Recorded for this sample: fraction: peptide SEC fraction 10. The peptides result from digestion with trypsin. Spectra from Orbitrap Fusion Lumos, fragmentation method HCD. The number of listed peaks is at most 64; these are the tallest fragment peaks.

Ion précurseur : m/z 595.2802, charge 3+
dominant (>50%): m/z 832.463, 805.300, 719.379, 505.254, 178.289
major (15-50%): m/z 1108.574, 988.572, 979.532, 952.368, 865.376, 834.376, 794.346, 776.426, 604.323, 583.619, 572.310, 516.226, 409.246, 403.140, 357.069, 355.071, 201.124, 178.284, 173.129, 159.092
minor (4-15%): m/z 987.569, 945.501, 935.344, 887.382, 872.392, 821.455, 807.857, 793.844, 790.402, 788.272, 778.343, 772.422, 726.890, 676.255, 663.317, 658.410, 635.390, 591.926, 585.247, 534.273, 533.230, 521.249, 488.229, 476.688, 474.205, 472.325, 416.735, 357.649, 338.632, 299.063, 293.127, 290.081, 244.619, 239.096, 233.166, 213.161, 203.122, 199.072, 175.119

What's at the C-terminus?
That is lysine (K).

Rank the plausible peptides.
C(cam)QNIC(cam)EFIFYYVK
Match probability: 0.99

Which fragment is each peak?
b3: 403.140
y3: 409.246
y6(2+): 416.735
int FYY: 474.205
a4: 488.229
b4: 516.226
y4: 572.310
b5: 676.255
y5: 719.379
b6-NH3: 788.272
b6: 805.300
y6: 832.463
b7-NH3: 935.344
b7: 952.368
y7: 979.532
y8: 1108.574